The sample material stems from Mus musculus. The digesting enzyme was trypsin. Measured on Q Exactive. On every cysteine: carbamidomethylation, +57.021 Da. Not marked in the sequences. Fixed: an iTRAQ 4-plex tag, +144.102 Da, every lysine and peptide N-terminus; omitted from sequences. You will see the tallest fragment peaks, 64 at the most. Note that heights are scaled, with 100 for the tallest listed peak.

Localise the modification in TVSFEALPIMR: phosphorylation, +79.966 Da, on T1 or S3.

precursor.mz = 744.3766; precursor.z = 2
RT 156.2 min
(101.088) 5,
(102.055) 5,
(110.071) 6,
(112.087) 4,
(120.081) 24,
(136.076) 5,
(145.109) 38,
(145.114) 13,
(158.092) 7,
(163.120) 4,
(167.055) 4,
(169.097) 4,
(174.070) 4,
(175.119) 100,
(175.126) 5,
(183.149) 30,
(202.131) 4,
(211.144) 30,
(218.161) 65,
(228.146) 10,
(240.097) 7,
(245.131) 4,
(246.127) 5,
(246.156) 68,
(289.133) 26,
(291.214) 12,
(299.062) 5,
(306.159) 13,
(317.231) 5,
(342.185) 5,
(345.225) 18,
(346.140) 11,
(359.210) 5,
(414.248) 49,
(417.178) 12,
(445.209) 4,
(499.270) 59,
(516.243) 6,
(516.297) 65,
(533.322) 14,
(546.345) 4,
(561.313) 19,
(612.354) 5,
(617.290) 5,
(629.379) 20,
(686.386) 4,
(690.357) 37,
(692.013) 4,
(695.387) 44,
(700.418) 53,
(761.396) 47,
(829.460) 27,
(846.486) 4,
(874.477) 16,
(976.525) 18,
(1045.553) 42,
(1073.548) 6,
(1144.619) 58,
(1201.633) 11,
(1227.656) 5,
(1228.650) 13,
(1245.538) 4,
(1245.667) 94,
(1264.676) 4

b1 at 246.156 and b2 at 345.225 can be explained by S3 but not by T1. With the modification at S3, the peptide reads TVS[Phospho]FEALPIMR.

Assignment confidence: confident
Assigned peaks:
* 175.119 = y1
* 306.159 = y2
* 516.297 = y4
* 629.379 = y5
* 700.418 = y6
* 829.460 = y7
* 976.525 = y8
* 246.156 = b1
* 345.225 = b2
* 158.092 = y1-NH3
* 289.133 = y2-NH3
* 499.270 = y4-NH3
* 612.354 = y5-NH3
* 1045.553 = y9-H3PO4
* 1144.619 = y10-H3PO4
* 414.248 = b3-H3PO4
* 561.313 = b4-H3PO4
* 690.357 = b5-H3PO4
* 761.396 = b6-H3PO4
* 874.477 = b7-H3PO4
* 218.161 = a1
* 317.231 = a2
* 695.387 = parent-H3PO4^2
* 183.149 = LP-CO internal
* 211.144 = LP internal
* 245.131 = IM internal
* 342.185 = PIM internal
* 102.055 = Imm-E
* 112.087 = Imm-R-NH3
* 120.081 = Imm-F
* 145.109 = intact tag